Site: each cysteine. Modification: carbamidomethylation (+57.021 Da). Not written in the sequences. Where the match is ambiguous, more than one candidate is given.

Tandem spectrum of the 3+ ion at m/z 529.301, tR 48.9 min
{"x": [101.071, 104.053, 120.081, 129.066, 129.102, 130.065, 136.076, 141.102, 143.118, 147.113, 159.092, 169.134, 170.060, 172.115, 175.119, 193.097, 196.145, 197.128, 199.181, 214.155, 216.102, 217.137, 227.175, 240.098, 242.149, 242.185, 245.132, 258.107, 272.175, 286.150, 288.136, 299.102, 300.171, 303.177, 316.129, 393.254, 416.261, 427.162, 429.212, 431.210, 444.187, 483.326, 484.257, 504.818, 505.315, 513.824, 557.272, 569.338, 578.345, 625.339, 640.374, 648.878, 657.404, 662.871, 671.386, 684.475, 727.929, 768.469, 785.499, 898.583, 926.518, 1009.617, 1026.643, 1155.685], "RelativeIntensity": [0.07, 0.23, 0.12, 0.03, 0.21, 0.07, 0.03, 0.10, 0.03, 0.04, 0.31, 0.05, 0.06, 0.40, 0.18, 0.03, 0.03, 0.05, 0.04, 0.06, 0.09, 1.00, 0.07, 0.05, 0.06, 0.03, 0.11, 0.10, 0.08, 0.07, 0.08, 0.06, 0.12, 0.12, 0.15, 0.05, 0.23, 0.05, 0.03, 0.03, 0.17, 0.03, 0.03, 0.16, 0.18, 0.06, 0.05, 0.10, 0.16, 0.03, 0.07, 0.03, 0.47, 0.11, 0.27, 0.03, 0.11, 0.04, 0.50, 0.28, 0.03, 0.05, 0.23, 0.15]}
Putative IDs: {"MLWEQIKQIIQR": "99%"}
Modifications: none
Elemental formula: C72H120N20O18S
Residues the ladder does not order: Q8-I9
Peak identities: 101.07 = immonium Q, 104.05 = immonium M, 159.09 = immonium W, 175.12 = y1, 199.18 = internal-II-CO, 214.16 = internal-QI-CO, 217.14 = a2, 227.18 = internal-II, 240.10 = internal-EQ-H2O, 242.15 = internal-QI, 242.19 = internal-IK, 245.13 = b2, 258.11 = internal-EQ, 272.18 = internal-LW-CO, 286.15 = y2-NH3, 288.14 = internal-WE-CO, 300.17 = internal-LW, 303.18 = y2, 316.13 = internal-WE, 393.25 = y6++, 416.26 = y3, 429.21 = internal-LWE, 431.21 = b3, 444.19 = internal-WEQ, 483.33 = internal-IKQI, 505.32 = y8-NH3++, 513.82 = y8++, 557.27 = internal-LWEQ, 569.34 = y9-H2O++, 578.35 = y9++, 640.37 = y5-NH3, 657.40 = y5, 662.87 = y10-NH3++, 671.39 = y10++, 727.93 = y11++, 768.47 = y6-NH3, 785.50 = y6, 898.58 = y7, 1009.62 = y8-NH3, 1026.64 = y8, 1155.69 = y9

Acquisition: Experimental condition: run type: standard. Spectra were acquired by HCD fragmentation. No biological sample was used; the peptides were synthesised.